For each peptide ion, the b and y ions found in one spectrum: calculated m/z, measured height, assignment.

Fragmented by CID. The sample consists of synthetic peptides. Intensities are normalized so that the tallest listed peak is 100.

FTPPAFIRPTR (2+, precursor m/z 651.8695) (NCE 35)
[373.219,3] (y(3))
[479.285,4] (y(8)^2)
[527.811,100] (y(9)^2)
[529.320,3] (y(4))
[578.335,5] (y(10)^2)
[642.405,36] (y(5))
[930.520,3] (b(8))
[957.563,5] (y(8))
[1054.616,4] (y(9))
[1128.620,3] (b(10))

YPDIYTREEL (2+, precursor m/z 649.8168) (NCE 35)
[261.123,9] (b(2))
[376.150,26] (b(3))
[390.187,2] (y(3))
[405.703,2] (y(6)^2)
[455.227,1] (b(7)^2)
[462.245,6] (y(7)^2)
[489.234,27] (b(4))
[519.748,9] (b(8)^2)
[546.288,11] (y(4))
[568.285,94] (y(9)^2)
[584.269,75] (b(9)^2)
[753.345,2] (b(6))
[810.399,100] (y(6))
[909.446,6] (b(7))
[923.483,24] (y(7))
[1038.510,50] (y(8))
[1135.563,9] (y(9))
[1167.532,4] (b(9))

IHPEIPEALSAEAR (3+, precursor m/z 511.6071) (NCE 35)
[175.119,1] (y(1))
[246.156,7] (y(2))
[251.150,16] (b(2))
[267.138,5] (y(5)^2)
[323.680,16] (y(6)^2)
[344.195,3] (b(6)^2)
[359.198,7] (y(7)^2)
[375.199,26] (y(3))
[408.716,7] (b(7)^2)
[444.235,54] (b(8)^2)
[446.236,42] (y(4))
[472.246,19] (y(9)^2)
[500.777,76] (b(9)^2)
[533.268,100] (y(5))
[544.293,38] (b(10)^2)
[579.811,11] (b(11)^2)
[590.330,19] (b(5))
[641.836,13] (y(12)^2)
[644.333,12] (b(12)^2)
[646.352,14] (y(6))
[679.851,3] (b(13)^2)
[717.389,5] (y(7))
[816.425,11] (b(7))
[887.462,32] (b(8))
[1000.546,3] (b(9))

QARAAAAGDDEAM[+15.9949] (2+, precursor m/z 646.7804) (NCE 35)
[237.090,33] (y(2))
[356.204,2] (b(3))
[366.133,7] (y(3))
[427.241,5] (b(4))
[464.218,2] (b(10)^2)
[481.160,35] (y(4))
[498.278,25] (b(5))
[528.739,20] (b(11)^2)
[547.233,4] (y(11)^2)
[564.257,40] (b(12)^2)
[569.315,100] (b(6))
[596.187,7] (y(5))
[640.353,33] (b(7))
[653.208,7] (y(6))
[697.374,9] (b(8))
[724.245,51] (y(7))
[795.283,55] (y(8))
[812.401,22] (b(9))
[866.320,7] (y(9))
[927.428,15] (b(10))
[937.357,7] (y(10))
[1056.470,47] (b(11))
[1093.458,7] (y(11))
[1127.508,60] (b(12))

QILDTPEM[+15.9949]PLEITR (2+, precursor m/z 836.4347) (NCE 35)
[242.150,2] (b(2))
[276.167,5] (y(2))
[355.234,4] (b(3))
[389.251,9] (y(3))
[470.261,5] (b(4))
[518.293,6] (y(4))
[551.284,16] (y(9)^2)
[571.309,15] (b(5))
[601.808,10] (y(10)^2)
[659.321,1] (y(11)^2)
[715.863,9] (y(12)^2)
[728.430,38] (y(6))
[797.404,2] (b(7))
[875.466,8] (y(7))
[944.439,9] (b(8))
[1004.508,2] (y(8))
[1101.561,100] (y(9))
[1154.576,2] (b(10))
[1202.609,22] (y(10))
[1283.619,5] (b(11))
[1317.635,15] (y(11))
[1396.703,3] (b(12))
[1430.720,12] (y(12))
[1497.750,2] (b(13))

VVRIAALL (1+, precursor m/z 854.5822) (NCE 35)
[355.245,40] (b(3))
[387.260,1] (y(4))
[468.329,13] (b(4))
[500.344,3] (y(5))
[539.366,16] (b(5))
[610.404,40] (b(6))
[656.445,15] (y(6))
[723.488,100] (b(7))
[755.514,8] (y(7))

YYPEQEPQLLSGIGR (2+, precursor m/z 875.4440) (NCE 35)
[402.246,1] (y(4))
[489.278,5] (y(5))
[602.362,3] (y(6))
[681.288,1] (b(5))
[712.381,100] (y(13)^2)
[715.446,1] (y(7))
[793.912,2] (y(14)^2)
[810.330,7] (b(6))
[940.557,17] (y(9))
[1069.600,5] (y(10))
[1148.526,1] (b(9))
[1197.659,3] (y(11))
[1261.610,3] (b(10))
[1423.754,4] (y(13))
[1518.747,2] (b(13))

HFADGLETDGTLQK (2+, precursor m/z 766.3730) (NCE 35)
[275.171,3] (y(2))
[285.135,41] (b(2))
[356.172,4] (b(3))
[385.677,1] (b(7)^2)
[388.255,4] (y(3))
[471.199,29] (b(4))
[489.303,2] (y(4))
[528.220,8] (b(5))
[531.277,3] (y(10)^2)
[546.325,49] (y(5))
[572.749,1] (b(11)^2)
[588.791,1] (y(11)^2)
[629.291,2] (b(12)^2)
[641.304,18] (b(6))
[661.352,7] (y(6))
[693.320,1] (b(13)^2)
[697.844,11] (y(13)^2)
[770.347,2] (b(7))
[871.394,7] (b(8))
[891.442,26] (y(8))
[986.421,42] (b(9))
[1004.526,8] (y(9))
[1043.443,6] (b(10))
[1061.547,56] (y(10))
[1144.491,8] (b(11))
[1176.574,28] (y(11))
[1247.611,100] (y(12))
[1257.575,12] (b(12))
[1385.633,11] (b(13))
[1394.680,21] (y(13))

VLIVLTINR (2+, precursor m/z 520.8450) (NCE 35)
[213.160,11] (b(2))
[326.244,11] (b(3))
[402.246,9] (y(3))
[414.769,7] (y(7)^2)
[425.312,15] (b(4))
[471.311,7] (y(8)^2)
[503.294,100] (y(4))
[538.396,12] (b(5))
[616.378,20] (y(5))
[639.444,8] (b(6))
[715.446,19] (y(6))
[828.530,17] (y(7))
[941.614,1] (y(8))